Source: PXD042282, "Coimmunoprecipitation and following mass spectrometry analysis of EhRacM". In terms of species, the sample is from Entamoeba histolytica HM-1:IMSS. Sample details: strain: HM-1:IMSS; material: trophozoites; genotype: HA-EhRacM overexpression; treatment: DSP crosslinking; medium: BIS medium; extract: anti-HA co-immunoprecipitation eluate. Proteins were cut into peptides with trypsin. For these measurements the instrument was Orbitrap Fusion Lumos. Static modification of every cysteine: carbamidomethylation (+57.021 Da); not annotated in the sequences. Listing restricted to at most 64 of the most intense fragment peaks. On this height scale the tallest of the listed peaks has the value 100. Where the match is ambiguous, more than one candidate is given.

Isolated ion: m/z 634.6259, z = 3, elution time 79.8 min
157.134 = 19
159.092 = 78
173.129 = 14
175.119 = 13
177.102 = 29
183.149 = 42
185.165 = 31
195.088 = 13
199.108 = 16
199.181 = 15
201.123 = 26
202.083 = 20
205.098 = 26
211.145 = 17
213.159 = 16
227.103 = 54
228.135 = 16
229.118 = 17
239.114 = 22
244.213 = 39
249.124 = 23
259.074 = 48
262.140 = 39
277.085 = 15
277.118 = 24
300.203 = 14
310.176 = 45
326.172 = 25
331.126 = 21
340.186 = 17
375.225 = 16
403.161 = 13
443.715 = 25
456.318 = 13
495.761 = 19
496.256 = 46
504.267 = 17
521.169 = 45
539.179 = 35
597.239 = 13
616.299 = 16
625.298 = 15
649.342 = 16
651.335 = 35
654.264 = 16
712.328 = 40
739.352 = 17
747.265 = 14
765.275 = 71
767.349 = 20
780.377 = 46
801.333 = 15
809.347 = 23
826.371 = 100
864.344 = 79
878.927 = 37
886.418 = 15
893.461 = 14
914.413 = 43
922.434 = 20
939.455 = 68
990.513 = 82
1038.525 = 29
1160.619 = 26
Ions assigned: 310.176 y2, 496.256 y3, 625.298 y4, 712.328 y5, 826.371 y6, 939.455 y7, 1038.525 y8, 277.085 b2, 539.179 b4, 765.275 b6, 864.344 b7, 809.347 y6-NH3, 922.434 y7-NH3, 259.074 b2-H2O, 521.169 b4-H2O, 747.265 b6-H2O, 185.165 internal VL-CO, 199.108 internal PE-CO, 201.123 internal EV-CO, 202.083 internal NS, 213.159 internal VL, 227.103 internal PE, 228.135 internal LN, 229.118 internal EV, 326.172 internal PEV, 331.126 internal NSE, 403.161 internal SEW, 159.092 immonium W
Assignment: EM(+15.99)FDPEVVLNSEWYK 0.99
Molecular formula: C87H124N18O28S; Calculated monoisotopic mass: 1900.8553 Da; Error: +0.3 ppm; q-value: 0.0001
Probable second peptide in the scan: FGWDTHGLPIEFEIDK, charge 3, m/z 635.31; its peaks: 205.098 b2, 262.140 y2, 375.225 y3, 504.267 y4, 651.335 y5, 780.377 y6, 801.333 b7, 893.461 y7, 914.413 b8, 990.513 y8, 1160.619 y10